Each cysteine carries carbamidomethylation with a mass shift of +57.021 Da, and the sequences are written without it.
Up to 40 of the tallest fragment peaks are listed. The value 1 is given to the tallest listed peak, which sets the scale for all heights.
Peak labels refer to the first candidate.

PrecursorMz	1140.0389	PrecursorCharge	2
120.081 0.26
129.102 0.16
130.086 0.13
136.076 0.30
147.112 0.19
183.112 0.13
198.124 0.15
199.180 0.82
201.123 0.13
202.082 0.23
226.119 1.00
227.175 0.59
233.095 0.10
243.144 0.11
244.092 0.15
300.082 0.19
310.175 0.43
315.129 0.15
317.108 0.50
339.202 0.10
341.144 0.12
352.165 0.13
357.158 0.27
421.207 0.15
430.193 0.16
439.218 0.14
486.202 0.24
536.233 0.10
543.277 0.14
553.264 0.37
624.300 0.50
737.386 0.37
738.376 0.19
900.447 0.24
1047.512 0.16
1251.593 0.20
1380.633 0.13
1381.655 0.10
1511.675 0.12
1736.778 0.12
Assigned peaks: 147.112 y1 +K | 310.175 y2 +Y | 439.218 y3 +E | 553.264 y4 +N | 624.300 y5 +A | 737.386 y6 +L | 900.447 y7 +Y | 1047.512 y8 +F | 1251.593 y10 +GF | 1380.633 y11 +E | 1511.675 y12 +M | 1736.778 y14 +PQ | 227.175 b2 +LL | 543.277 b5 +SND | 129.102 y1-H2O | 130.086 y1-NH3 | 421.207 y3-H2O | 536.233 y4-NH3 | 199.180 a2 | 183.112 internal LS-H2O | 198.124 internal PQ-CO | 201.123 internal LS | 202.082 internal SN | 226.119 internal PQ | 244.092 internal NE | 315.129 internal ANE | 317.108 internal SND | 341.144 internal DPQ | 352.165 internal GFF | 357.158 internal PQM | 430.193 internal LSND | 486.202 internal PQME | 120.081 imm(F) | 136.076 imm(Y)
Assignment: LLSNDPQMEGFFYLANEYK [99%]
Mods: none | Chemical formula: C105H151N23O32S | Calculated mass: 2278.0616 Da | Error: +0.7 ppm | Explained intensity: 92% | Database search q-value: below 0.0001 | Source protein: Carbon starvation protein (cstA, B4EU80) | Order not fixed by the main ion series: S3-D5, P6-Q7, G10-F11

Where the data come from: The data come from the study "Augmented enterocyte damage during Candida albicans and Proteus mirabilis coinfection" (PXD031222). Organisms in this study: Candida albicans and Proteus mirabilis HI4320. Recorded for this sample: strain: HI4320; medium: KBM cell culture medium; treatment: none (unconditioned medium); time: 5 h. Digestion protease: trypsin. Note that the instrument was Q Exactive HF.